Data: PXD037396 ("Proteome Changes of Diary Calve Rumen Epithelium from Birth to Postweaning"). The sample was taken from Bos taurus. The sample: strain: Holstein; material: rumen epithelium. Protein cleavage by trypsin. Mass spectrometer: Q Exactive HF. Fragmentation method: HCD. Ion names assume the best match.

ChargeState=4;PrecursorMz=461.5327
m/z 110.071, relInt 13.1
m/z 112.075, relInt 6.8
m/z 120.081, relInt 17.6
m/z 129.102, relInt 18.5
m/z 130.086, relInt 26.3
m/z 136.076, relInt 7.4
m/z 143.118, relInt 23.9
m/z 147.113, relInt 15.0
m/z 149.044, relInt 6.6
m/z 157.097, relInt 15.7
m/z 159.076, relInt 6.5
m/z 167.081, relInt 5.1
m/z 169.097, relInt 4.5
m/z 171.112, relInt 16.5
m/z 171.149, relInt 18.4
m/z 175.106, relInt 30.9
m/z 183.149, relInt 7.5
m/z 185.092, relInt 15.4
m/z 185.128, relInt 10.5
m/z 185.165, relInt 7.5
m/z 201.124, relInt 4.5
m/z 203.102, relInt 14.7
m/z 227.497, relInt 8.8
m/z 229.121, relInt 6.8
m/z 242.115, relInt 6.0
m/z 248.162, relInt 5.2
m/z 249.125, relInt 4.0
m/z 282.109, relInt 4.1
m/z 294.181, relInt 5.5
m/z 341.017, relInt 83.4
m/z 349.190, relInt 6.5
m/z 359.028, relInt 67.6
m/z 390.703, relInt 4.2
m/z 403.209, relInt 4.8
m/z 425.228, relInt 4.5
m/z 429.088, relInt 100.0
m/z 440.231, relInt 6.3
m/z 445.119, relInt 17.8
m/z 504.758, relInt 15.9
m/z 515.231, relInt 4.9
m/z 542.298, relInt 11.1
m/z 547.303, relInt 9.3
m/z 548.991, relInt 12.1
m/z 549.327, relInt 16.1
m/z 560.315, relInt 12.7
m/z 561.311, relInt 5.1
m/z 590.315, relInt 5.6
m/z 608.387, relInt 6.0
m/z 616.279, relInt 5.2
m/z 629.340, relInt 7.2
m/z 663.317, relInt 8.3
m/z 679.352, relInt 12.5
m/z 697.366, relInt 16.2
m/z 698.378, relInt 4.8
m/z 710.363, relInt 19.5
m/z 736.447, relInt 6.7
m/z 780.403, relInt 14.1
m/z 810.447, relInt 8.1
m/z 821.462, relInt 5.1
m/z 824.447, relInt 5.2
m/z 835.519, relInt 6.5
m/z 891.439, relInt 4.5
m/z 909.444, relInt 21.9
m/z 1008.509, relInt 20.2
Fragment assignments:
- 171.149: a2
- 697.366: y6
- 549.327: y15^3+ isotope
- 110.071: immonium H
- 560.315: y5
- 679.352: y6-H2O
- 548.991: y15^3+
- 542.298: y5-H2O
- 810.447: y7
- 349.190: y6^2+
Best hit: VVAVRPAIQVLHNTGLR (0.90)
Molecular formula: C82H143N27O21 | Monoisotopic mass: 1842.0952 Da | Cleavages seen: 4 of 16 | Protein match: Chondroitin sulfate proteoglycan 4 (CSPG4, F1MY84) | Species: Bos taurus | Measured neutral mass: 1842.102 Da